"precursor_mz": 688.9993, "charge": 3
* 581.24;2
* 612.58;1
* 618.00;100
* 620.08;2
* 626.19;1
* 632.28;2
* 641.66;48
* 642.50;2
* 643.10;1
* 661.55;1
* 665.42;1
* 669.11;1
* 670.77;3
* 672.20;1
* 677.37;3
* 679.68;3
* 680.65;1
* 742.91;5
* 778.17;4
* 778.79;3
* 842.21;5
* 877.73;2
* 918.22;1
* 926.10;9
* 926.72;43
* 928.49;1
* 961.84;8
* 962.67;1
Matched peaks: {"y17^3": 618.00, "y18^3": 641.66, "y13^2": 742.91, "y17^2": 926.72, "y18^2": 961.84}
Assignment: AAAPAQAFSSNMGEAETRQK (0.99)
Mods: none
Precursor mass error: +3.2 ppm
Cleavages seen: 3 of 19
Organism: Trichococcus patagoniensis
Residues the ladder does not order: P4-A7, F8-K20

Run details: The sample originates from Trichococcus patagoniensis. Cells lysed by French press; 40 µg protein run briefly on SDS gel, Coomassie stained, reduced and carbamidomethylated, cut into 4 slices, in-gel trypsin digestion; nanoLC–LTQ-Orbitrap XL MS/MS. The sample: strain: DSM 18806T; material: cells; treatment: growth at 0 °C; extract: French press lysate, in-gel tryptic digest; fraction: gel slice b. Digest: trypsin. Fragmentation: CID. Low-resolution MS/MS; allow 0.5 m/z on fragment masses.